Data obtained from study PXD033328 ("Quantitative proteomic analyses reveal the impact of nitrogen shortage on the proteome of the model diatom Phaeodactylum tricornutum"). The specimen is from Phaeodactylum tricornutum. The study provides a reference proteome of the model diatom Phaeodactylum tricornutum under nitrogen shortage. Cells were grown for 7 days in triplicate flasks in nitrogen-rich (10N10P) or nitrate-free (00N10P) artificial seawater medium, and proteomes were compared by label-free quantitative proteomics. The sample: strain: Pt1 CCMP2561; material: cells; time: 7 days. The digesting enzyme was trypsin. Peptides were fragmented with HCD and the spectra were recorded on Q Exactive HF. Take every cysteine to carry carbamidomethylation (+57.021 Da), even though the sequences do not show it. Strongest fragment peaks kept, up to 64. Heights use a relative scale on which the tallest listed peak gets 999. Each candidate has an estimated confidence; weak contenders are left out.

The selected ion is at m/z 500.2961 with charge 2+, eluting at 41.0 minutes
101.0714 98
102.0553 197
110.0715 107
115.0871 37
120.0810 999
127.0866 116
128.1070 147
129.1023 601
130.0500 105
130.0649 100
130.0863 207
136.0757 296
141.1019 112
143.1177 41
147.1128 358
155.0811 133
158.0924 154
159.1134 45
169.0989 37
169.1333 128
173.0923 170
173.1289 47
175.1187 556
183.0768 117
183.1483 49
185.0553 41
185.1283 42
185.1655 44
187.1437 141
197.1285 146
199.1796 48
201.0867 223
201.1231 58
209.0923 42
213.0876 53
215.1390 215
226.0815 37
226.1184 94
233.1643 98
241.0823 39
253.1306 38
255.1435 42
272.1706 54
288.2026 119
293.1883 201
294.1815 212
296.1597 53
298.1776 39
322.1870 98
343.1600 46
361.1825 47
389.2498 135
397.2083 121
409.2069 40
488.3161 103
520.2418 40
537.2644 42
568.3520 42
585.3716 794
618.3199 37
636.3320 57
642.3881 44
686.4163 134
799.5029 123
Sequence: EALTPVTLR
How sure: very high
Chemical formula: C44H78N12O14 | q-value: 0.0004 | Protein: isoleucine--tRNA ligase (PHATRDRAFT_17198, B7FRF4) | Position in protein: 175-183 | Neutral mass: 998.578 Da | Order taken from the database: E1-A2
What each peak is: a1 = 102.0553, y1-17 = 158.0924, a2 = 173.0923, y1 = 175.1187, b2-18 = 183.0768, b2 = 201.0867, y2 = 288.2026, y5^2 = 293.1883, b3-18 = 296.1597, int(TPV) = 298.1776, y3 = 389.2498, b4-18 = 397.2083, y4 = 488.3161, y5 = 585.3716, y6 = 686.4163, y7 = 799.5029